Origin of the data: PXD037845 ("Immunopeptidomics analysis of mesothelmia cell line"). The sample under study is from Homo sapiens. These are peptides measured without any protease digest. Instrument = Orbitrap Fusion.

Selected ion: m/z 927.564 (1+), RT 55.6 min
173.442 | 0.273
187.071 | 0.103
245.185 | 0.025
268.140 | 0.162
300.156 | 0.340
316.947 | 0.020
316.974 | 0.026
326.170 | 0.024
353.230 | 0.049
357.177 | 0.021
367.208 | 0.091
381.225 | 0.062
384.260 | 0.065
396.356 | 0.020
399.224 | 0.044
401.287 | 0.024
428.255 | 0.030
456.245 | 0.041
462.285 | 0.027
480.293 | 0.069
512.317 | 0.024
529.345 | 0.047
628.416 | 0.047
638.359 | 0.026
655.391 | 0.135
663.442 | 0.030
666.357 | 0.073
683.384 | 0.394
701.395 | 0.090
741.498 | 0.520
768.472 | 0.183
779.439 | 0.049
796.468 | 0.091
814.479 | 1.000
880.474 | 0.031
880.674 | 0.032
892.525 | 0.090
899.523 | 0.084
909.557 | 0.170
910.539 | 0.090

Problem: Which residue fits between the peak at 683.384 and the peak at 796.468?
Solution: Subtraction gives 113.084, which matches the residue mass of leucine or isoleucine (L/I) (113.084).

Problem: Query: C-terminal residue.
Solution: Leucine or isoleucine (L/I)

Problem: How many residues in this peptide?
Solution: Residue count: 9.

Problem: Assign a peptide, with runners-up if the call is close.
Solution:
* GELVGARLI	98%

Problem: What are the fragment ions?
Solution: [(741.498, "y7"), (683.384, "b7"), (300.156, "b3"), (768.472, "a8"), (909.557, "precursor-H2O"), (655.391, "a7"), (187.071, "b2"), (796.468, "b8"), (910.539, "precursor-NH3"), (666.357, "b7-NH3"), (779.439, "b8-NH3"), (529.345, "y5"), (628.416, "y6"), (399.224, "b4"), (456.245, "b5"), (245.185, "y2"), (512.317, "y5-NH3"), (401.287, "y3")]

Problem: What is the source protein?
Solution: Nucleolar protein 58 (NOP58, Q9Y2X3), residues 291 to 299.